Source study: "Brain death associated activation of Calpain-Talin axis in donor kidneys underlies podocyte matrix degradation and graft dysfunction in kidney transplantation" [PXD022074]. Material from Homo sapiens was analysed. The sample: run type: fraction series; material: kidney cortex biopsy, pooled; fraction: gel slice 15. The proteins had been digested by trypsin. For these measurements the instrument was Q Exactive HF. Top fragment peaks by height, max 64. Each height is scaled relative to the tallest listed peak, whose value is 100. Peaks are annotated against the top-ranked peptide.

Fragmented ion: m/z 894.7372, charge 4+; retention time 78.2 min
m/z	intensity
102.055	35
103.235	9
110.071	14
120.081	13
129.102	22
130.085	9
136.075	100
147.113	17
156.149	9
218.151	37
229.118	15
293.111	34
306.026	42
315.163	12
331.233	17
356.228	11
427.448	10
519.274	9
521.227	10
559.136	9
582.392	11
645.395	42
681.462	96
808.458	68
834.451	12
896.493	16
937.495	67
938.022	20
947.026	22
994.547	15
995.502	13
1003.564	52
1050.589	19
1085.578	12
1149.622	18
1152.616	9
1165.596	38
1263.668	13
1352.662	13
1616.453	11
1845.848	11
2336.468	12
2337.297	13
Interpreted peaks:
y1 +K: 147.113
y2 +A: 218.151
y3 +L: 331.233
y6 +SQV: 645.395
y7 +Y: 808.458
y8 +E: 937.495
y9 +I: 1050.589
y10 +D: 1165.596
b3 +KNI: 356.228
b5 +LL: 582.392
b6 +V: 681.462
b16(2+): 896.493
b17(2+) +T: 947.026
b18(2+) +L: 1003.564
b20(2+) +YE: 1149.622
b22(2+) +LD: 1263.668
y1-H2O: 129.102
y1-NH3: 130.085
b17-H2O(2+): 938.022
b18-H2O(2+): 994.547
internal LD: 229.118
internal YE: 293.111
internal SQV: 315.163
imm. E: 102.055
imm. H: 110.071
imm. F: 120.081
imm. Y: 136.075
Best candidate: KNILLVPIAFTSDHIETLYELDIEYSQVLAK
Estimated probability: 0.99
Modifications: none; Bonds covered: 15 of 30; Observed mass: 3574.920 Da; Order taken from the database: K1-I3, P7-E16, Y19-E20, S26-V28